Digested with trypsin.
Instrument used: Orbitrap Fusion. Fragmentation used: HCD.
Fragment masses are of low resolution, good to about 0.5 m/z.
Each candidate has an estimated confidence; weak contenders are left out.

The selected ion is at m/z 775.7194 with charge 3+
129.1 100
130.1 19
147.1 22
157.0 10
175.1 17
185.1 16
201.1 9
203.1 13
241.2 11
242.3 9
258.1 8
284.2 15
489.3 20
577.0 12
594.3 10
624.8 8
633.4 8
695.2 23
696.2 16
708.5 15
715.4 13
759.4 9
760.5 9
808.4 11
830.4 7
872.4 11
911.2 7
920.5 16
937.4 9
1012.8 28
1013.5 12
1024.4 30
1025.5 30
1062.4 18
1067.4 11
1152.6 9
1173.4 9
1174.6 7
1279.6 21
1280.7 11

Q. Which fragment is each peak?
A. 129.1 is y1-H2O+; 1025.5 is b19++; 1024.4 is y9+; 1012.8 is y18++; 695.2 is y6+ or b13++; 147.1 is y1+; 1062.4 is y19++; 175.1 is a2+; 185.1 is b2-H2O+; 708.5 is y19+++; 284.2 is b3-H2O+; 715.4 is b7+; 203.1 is b2+; 577.0 is y10++; 808.4 is y7+; 594.3 is y5+; 1173.4 is b11+; 937.4 is y8+; 759.4 is b14++; 1152.6 is y10+; 633.4 is y11++; 258.1 is y2-H2O+; 911.2 is y16-H2O++; 830.4 is b8+; 1174.6 is b11+ iso1

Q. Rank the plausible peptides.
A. TTVGKDLDDDLKSELTGNFEK - 99%